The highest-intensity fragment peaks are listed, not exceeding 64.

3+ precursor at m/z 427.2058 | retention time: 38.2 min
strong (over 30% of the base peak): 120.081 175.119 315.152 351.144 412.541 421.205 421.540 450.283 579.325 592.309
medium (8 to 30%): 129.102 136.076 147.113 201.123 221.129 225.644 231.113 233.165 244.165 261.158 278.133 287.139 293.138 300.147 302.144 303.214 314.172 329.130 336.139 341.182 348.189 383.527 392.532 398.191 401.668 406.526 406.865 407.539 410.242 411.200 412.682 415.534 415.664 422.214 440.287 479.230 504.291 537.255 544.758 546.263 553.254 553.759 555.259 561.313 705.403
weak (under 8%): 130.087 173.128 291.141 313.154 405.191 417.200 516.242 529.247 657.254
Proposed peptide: STFVLDEFKR with a calcium ion in place of two protons (+37.947 Da); the site is not settled (probable)
Measured neutral mass: 1278.596 Da
Labelled peaks: imm. F (120.081), y1 (175.119), y3^2+ (225.644), y2 (303.214), TFV internal (348.189), y9^3+ (398.191), parent-H2O^3+ (421.205), parent-H2O^3+ isotope (421.540), y3 (450.283), y8-H2O^2+ (537.255), y8^2+ (546.263), y4-H2O (561.313), y4 (579.325)

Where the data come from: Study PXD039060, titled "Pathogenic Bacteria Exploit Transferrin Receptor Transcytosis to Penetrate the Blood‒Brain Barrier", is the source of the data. The sample material stems from Homo sapiens. Recorded for this sample: strain: HBMEC (human brain microvascular endothelial cells). Protease used: trypsin. How were the spectra acquired? On Q Exactive HF, using HCD.